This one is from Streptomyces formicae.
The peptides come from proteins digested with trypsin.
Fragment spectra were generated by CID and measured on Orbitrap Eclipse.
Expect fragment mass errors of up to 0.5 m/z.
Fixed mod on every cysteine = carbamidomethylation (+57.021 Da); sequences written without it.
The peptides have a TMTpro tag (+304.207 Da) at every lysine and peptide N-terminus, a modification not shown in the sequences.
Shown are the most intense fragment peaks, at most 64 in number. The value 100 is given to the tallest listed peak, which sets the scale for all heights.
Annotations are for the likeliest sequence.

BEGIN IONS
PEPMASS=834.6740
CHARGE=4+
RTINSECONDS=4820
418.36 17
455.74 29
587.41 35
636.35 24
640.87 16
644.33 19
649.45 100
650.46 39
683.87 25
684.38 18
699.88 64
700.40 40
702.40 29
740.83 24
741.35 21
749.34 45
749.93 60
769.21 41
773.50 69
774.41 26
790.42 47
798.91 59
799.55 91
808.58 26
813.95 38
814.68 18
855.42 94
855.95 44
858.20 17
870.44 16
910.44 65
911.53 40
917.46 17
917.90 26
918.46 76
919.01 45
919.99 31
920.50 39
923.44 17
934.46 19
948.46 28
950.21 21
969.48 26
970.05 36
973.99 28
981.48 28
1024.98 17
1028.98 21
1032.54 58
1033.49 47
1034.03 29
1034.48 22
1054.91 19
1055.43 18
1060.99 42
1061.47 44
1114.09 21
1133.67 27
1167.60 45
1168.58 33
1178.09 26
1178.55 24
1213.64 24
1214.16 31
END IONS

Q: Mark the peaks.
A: 855.42 = b19^3+ or b12^2+, 773.50 = y7, 910.44 = y8, 699.88 = b9^2+, 798.91 = b11^2+, 1032.54 = b6, 1033.49 = b6 iso1, 749.34 = b10^2+, 1167.60 = y11, 911.53 = y8 iso1, 813.95 = y14^2+, 587.41 = y5, 1168.58 = y11 iso1, 702.40 = y6, 455.74 = y8^2+, 948.46 = b13^2+, 981.48 = y9, 1133.67 = b7, 969.48 = y17^2+, 1178.09 = b17^2+, 774.41 = y7 iso1, 1213.64 = b18^2+, 1028.98 = b14^2+, 684.38 = y6-H2O, 418.36 = b1, 917.46 = b5, 640.87 = y12^2+ or y17-H2O^3+, 870.44 = y15^2+

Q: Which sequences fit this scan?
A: LEQNQDTHQVVLWCLGEAHADVALER, almost certain, 99%

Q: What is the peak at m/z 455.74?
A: Peak m/z 455.74 -> y8^2+: the last 8 residues (HADVALER), charge 2+.

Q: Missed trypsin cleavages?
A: No missed sites.

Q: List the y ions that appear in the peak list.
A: y5, y6, y7, y8, y9, y11, y14, y15 and y17.

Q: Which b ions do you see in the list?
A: b1, b5, b6, b7, b9, b10, b11, b13, b14, b17 and b18.